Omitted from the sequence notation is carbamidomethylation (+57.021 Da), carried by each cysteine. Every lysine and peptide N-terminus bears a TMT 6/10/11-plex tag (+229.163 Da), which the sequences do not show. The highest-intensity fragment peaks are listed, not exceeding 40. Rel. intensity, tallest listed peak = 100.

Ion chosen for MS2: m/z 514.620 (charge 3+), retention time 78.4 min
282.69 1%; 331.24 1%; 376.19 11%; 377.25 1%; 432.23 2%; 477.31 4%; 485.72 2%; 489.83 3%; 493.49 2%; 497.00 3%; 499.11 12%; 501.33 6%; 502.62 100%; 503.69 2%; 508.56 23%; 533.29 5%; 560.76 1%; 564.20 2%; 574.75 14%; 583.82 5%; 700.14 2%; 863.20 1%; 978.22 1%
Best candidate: LIDEYDSTK [high]
PTMs: only the fixed ones; Theoretical neutral mass: 1540.8390 Da; Intensity explained: 33%; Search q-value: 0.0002; Precursor neutral mass: 1540.838 Da; Stretches of unproven order: L1-E4
Marked peaks: prec-18^3 508.56, b8-18^2 574.75, y1 376.19, b8^2 583.82, b7^2 533.29, b6^2 489.83, b4 700.14, y3 564.20, b5 863.20, b6 978.22, y1 iso1 377.25

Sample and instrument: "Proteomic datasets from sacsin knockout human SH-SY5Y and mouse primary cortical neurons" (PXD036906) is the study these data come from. Sample species: Mus musculus. Enzyme: trypsin. Note that fragmentation was by CID. Fragments were measured at unit resolution, so match them within 0.5 m/z.